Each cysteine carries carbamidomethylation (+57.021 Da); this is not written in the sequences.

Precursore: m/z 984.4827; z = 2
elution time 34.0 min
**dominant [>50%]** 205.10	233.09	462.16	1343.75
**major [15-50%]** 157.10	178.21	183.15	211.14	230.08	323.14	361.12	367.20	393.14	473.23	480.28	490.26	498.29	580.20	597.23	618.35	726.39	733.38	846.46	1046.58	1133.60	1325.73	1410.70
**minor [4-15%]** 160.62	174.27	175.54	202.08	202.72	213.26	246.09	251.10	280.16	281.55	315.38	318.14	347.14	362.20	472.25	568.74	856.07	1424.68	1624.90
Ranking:
1. TMNDYPLSSILDKQNTK (confidence 99%)
Modified residues: none | Precursor error: -8.2 ppm | Matched intensity: 70% | Bond coverage: 12 of 16 | Protein match: Plasmid pRiA4b Orf3-like domain-containing protein (Fjoh_4922, A5FA44) | Protein's organism: Flavobacterium johnsoniae | Neutral mass: 1966.951 Da | Order not fixed by the main ion series: T1-M2, P6-L7, N15-K17
Peaks accounted for:
internal-PL-CO	183.15
internal-ND-CO	202.08
a2	205.10
internal-PL	211.14
internal-ND	230.08
b2	233.09
internal-MN	246.09
b3	347.14
internal-MND	361.12
y3	362.20
internal-NDY	393.14
b4	462.16
y4-H2O	472.25
y4-NH3	473.23
y8++	480.28
y4	490.26
internal-PLSSI	498.29
y5	618.35
y6	733.38
y7	846.46
y9	1046.58
y10	1133.60
y12-H2O	1325.73
y12	1343.75

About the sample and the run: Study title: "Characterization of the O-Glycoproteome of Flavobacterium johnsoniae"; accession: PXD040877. The sample was taken from Flavobacterium johnsoniae UW101. Sample conditions: strain: UW101; material: soluble fraction; extract: SDS-PAGE gel bands, trypsin digest. The proteins had been digested by trypsin. Data acquired on Orbitrap Fusion Lumos.